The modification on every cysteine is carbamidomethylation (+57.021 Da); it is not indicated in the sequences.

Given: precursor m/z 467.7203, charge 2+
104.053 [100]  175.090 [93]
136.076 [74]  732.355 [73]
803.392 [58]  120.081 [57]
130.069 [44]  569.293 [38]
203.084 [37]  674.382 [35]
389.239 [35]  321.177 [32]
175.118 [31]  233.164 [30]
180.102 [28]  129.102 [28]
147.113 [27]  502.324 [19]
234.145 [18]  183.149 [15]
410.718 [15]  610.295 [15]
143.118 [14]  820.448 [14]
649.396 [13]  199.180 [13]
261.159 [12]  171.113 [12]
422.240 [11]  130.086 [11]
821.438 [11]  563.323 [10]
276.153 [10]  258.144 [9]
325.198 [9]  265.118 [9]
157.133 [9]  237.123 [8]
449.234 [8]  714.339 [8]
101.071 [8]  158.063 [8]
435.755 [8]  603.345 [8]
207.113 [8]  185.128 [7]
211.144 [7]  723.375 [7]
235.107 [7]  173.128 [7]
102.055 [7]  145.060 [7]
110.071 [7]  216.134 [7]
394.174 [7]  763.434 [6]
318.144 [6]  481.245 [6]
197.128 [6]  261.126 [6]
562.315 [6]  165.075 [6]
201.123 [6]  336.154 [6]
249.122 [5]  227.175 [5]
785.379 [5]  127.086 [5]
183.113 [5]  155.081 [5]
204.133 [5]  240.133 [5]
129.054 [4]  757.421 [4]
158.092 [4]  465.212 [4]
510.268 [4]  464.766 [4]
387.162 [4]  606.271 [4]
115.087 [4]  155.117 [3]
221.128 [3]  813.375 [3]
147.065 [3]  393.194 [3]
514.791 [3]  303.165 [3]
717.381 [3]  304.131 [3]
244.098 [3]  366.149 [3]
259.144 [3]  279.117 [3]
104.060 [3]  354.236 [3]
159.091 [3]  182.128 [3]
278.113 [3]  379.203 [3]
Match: MAYTFSSK (99%)
Mods: none
Elemental formula: C42H63N9O13S
Precursor mass error: -0.6 ppm
Explained intensity: 52%
Backbone bonds with an ion: 6 of 7
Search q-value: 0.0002
Protein: Lactoylglutathione lyase (Mp_1g15780, A0AAF6AQL1)
Order not fixed by the main ion series: T4-F5
Annotation:
147.113	y(1) +K
234.145	y(2) +S
321.177	y(3) +S
569.293	y(5) +TF
732.355	y(6) +Y
803.392	y(7) +A
203.084	b(2) +MA
366.149	b(3) +Y
129.102	y(1)-H2O
130.086	y(1)-NH3
216.134	y(2)-H2O
303.165	y(3)-H2O
714.339	y(6)-H2O
785.379	y(7)-H2O
393.194	y(7)-H2O^2+
175.090	a(2)
207.113	internal AY-CO
221.128	internal TF-CO
235.107	internal AY
237.123	internal YT-CO
249.122	internal TF
265.118	internal YT
318.144	internal AYT-H2O
336.154	internal AYT
104.053	imm. M
120.081	imm. F
136.076	imm. Y

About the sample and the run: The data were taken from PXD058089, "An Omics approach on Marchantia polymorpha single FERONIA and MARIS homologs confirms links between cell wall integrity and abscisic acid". Taxon: Marchantia polymorpha. Sample conditions: run type: fraction series; material: thallus with rhizoids; pooled conditions: Tak-1, Tak-2, Mpfer-1, Mpmri-1; extract: strong cation exchange fractionation; fraction: SCX fraction 8. Peptides were produced with trypsin as the protease. Instrument: Q Exactive Plus, HCD.